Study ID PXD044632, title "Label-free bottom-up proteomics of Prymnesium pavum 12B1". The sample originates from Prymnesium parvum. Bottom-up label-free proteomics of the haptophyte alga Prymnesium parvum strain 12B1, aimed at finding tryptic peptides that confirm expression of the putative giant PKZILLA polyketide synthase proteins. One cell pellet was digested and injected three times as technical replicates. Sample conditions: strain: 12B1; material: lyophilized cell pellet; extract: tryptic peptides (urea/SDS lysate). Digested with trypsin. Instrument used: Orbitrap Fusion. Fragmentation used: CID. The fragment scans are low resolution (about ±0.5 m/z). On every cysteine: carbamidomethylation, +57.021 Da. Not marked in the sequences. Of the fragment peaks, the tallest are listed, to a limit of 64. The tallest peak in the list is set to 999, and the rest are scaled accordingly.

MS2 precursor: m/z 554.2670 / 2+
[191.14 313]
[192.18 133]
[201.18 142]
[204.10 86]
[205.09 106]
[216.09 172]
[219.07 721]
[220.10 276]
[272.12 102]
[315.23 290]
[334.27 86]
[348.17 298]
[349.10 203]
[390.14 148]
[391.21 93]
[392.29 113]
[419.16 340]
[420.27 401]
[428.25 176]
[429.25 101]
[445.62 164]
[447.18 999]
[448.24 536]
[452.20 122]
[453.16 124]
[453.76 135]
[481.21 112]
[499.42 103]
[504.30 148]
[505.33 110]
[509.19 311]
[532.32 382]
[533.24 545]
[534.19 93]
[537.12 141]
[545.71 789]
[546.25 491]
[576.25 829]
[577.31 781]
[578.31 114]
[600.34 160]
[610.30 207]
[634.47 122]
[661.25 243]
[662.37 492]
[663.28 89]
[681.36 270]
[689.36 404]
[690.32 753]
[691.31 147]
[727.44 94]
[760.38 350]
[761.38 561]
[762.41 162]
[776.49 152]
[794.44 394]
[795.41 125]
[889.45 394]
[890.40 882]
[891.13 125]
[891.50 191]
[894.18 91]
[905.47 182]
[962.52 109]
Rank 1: FAEALEGGEGK 99%
PTMs: none
Bond coverage: 7 of 10
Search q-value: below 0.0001
Measured neutral mass: 1106.519 Da
Order not shown by the fragments: F1-A2, G8-E9, G10-K11
What each peak is:
  204.10 y2
  390.14 y4
  447.18 y5
  576.25 y6
  689.36 y7
  760.38 y8
  889.45 y9
  219.07 b2
  348.17 b3
  419.16 b4
  532.32 b5
  661.25 b6
  201.18 b2-H2O
  191.14 a2
  504.30 a5
  546.25 precursor-NH3 2+